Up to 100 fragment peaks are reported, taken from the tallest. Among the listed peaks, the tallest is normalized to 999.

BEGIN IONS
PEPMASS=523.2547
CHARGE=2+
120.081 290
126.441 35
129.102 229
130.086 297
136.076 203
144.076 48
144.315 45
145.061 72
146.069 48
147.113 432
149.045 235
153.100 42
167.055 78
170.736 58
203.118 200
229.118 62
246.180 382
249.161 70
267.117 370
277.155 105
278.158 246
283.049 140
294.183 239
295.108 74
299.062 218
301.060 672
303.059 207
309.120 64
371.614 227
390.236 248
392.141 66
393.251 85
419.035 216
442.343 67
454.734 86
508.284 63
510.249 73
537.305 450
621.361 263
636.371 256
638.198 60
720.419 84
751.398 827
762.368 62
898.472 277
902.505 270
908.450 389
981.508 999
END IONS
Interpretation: M(ox)FDVFGSVK - secure, 99%
Modified residues: oxidation on M1 | Monoisotopic mass: 1044.4950 Da | Mass error: -0.2 ppm | Share of listed intensity explained: 40% | Measured neutral mass: 1044.495 Da | Residues whose order the peaks leave open: G6-S7
Peak assignments:
| m/z | ion |
|---|---|
| 120.08 | imm F |
| 129.10 | y(1)-H2O |
| 130.09 | y(1)-NH3 |
| 147.11 | y(1) |
| 246.18 | y(2) |
| 267.12 | a(2) |
| 295.11 | b(2) |
| 390.24 | y(4) |
| 537.31 | y(5) |
| 636.37 | y(6) |
| 751.40 | y(7) |
| 898.47 | y(8) |

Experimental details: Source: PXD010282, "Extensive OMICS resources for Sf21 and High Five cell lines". Species in the dataset: Spodoptera frugiperda and Trichoplusia ni. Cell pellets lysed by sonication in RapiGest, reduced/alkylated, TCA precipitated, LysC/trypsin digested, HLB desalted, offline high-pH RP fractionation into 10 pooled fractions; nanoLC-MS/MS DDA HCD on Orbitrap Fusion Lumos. Conditions of this sample: strain: High Five; material: cells; extract: tryptic peptides, high pH reversed-phase prefractionated; method: MaxQuant Andromeda peak list, HCD FTMS. Enzyme used for proteolysis: trypsin. Processing: isotope clusters collapsed and converted to charge 1; other peaks left as measured.